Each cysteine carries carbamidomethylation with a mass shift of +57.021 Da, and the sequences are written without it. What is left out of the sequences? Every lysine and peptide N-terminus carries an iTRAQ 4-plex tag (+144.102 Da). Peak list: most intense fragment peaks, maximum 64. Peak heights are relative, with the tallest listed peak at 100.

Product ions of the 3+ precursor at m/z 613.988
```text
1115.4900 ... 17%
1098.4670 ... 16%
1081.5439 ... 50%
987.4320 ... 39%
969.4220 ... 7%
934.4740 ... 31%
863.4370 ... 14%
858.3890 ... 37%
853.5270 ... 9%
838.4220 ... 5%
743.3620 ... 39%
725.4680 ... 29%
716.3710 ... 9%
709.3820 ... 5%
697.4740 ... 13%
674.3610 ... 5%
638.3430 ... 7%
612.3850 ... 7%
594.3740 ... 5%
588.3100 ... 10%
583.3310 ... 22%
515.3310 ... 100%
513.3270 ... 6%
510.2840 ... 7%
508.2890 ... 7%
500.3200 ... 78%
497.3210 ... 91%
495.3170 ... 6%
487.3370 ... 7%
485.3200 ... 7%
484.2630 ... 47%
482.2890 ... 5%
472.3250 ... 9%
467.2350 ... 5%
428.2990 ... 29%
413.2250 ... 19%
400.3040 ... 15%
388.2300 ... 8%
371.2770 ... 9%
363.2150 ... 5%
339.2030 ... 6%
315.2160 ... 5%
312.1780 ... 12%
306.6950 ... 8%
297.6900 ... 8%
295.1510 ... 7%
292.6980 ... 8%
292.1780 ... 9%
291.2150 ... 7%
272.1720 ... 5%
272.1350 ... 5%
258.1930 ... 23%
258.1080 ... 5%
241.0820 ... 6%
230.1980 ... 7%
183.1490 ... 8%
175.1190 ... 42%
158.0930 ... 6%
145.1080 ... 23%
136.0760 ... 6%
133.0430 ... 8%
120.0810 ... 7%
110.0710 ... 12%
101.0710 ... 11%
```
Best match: LGLSPLQEDCVATHR [high]
Elemental formula: C75[13C]3H130N23[15N]O25S
Theoretical neutral mass: 1838.9431 Da
Share of listed intensity explained: 67%
Cleavages seen: 14 of 14
Source protein: Hexokinase-2 (Hk2, O08528)
Position in protein: 359-373
Neutral mass: 1838.942 Da
Order not fixed by the main ion series: none
Identified fragments: 101.0710 -> imm. Q, 110.0710 -> imm. H, 133.0430 -> imm. C(cam), 145.1080 -> whole tag, 158.0930 -> y1-NH3, 175.1190 -> y1, 230.1980 -> a1, 258.1080 -> int(QE), 258.1930 -> b1, 295.1510 -> y2-NH3, 312.1780 -> y2, 315.2160 -> b2, 339.2030 -> int(PLQ), 400.3040 -> a3, 413.2250 -> y3, 428.2990 -> b3, 467.2350 -> y4-NH3, 484.2630 -> y4, 487.3370 -> a4, 497.3210 -> b4-H2O, 515.3310 -> b4, 583.3310 -> y5, 594.3740 -> b5-H2O, 612.3850 -> b5, 697.4740 -> a6, 725.4680 -> b6, 743.3620 -> y6, 853.5270 -> b7, 858.3890 -> y7, 969.4220 -> y8-H2O, 987.4320 -> y8, 1098.4670 -> y9-NH3, 1115.4900 -> y9

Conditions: Origin (species): Mus musculus. Recorded for this sample: material: sperm; itraq mix: Cmtm4 knockout and wild type. Enzyme used for proteolysis: trypsin. Spectrometer: Q Exactive.